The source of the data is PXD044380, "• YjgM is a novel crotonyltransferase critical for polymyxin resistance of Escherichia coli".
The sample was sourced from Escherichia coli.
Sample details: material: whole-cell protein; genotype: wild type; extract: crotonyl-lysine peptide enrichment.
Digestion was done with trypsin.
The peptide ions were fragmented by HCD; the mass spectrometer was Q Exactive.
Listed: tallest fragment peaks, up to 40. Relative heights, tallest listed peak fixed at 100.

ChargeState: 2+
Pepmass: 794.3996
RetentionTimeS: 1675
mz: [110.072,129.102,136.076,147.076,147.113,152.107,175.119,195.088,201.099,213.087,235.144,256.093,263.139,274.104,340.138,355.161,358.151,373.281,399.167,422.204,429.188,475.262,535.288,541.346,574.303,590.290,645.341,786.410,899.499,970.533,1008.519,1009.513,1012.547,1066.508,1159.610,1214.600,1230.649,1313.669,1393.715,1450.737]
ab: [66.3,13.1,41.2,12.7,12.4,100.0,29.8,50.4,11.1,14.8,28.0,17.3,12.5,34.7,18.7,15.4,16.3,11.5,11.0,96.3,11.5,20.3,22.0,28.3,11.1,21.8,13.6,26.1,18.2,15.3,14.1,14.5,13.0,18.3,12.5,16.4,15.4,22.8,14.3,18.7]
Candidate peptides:
* HGYAFNELDLGK[Crotonyl]R (99%)
Calculated mass: 1586.7841 Da
Error: +0.3 ppm
Share of listed intensity explained: 35%
Bond coverage: 7 of 12
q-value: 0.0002
Source protein: Macrodomain Ori protein (maoP, P0ADN4)
Location: 38-50
Taxon: Escherichia coli
Precursor neutral mass: 1586.785 Da
Residues the ladder does not order: N6-D9, L10-K12
Ion assignments: 175.119 [y(1)], 541.346 [y(4)], 1012.547 [y(8)], 1159.610 [y(9)], 1230.649 [y(10)], 1393.715 [y(11)], 1450.737 [y(12)], 195.088 [b(2)], 358.151 [b(3)], 429.188 [b(4)], 340.138 [b(3)-H2O], 110.072 [imm. H], 136.076 [imm. Y]